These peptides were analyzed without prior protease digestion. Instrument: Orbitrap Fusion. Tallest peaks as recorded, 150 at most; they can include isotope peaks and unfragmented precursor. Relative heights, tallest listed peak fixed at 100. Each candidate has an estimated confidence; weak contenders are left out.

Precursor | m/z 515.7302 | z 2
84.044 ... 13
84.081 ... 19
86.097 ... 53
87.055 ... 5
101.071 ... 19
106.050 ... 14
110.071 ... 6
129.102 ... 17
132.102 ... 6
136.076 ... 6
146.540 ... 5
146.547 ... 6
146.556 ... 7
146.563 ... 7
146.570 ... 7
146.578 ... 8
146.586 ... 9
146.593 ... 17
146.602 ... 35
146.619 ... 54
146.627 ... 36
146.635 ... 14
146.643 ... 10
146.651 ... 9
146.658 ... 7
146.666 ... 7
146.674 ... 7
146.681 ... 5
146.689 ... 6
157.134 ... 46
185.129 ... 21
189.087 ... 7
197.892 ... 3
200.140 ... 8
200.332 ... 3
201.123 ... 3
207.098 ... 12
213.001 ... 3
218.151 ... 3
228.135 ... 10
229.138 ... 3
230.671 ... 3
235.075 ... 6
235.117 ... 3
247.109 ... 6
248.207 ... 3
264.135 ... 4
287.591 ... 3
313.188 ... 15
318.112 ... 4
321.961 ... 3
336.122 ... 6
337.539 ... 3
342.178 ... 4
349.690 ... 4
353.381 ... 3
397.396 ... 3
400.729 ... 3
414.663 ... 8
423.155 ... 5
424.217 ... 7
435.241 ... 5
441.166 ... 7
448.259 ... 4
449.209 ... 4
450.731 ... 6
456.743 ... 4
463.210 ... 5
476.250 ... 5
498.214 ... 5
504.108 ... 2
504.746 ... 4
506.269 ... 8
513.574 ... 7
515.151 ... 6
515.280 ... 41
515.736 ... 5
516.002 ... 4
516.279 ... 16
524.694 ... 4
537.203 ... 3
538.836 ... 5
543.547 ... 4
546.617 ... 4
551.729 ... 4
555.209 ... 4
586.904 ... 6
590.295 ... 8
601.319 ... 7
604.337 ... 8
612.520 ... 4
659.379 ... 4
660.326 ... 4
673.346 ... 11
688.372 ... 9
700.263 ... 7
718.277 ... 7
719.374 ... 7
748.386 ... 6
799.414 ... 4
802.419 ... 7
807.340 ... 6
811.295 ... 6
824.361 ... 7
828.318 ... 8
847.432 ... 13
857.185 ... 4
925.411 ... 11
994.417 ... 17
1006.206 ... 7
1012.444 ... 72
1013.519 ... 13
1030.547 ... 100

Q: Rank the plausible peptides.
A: ALQYNSM(+15.99)TS [99%]

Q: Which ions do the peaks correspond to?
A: 84.044 Q-NH3 immonium; 86.097 L/I immonium; 87.055 N immonium; 101.071 Q immonium; 106.050 y1; 136.076 Y immonium; 157.134 a2; 185.129 b2; 189.087 y2-H2O; 207.098 y2; 313.188 b3; 336.122 y3-H2O; 423.155 y4-H2O; 441.166 y4; 448.259 a4; 476.250 b4; 537.203 y5-H2O; 555.209 y5; 590.295 b5; 700.263 y6-H2O; 718.277 y6; 807.340 b7-NH3; 824.361 b7; 828.318 y7-H2O; 925.411 b8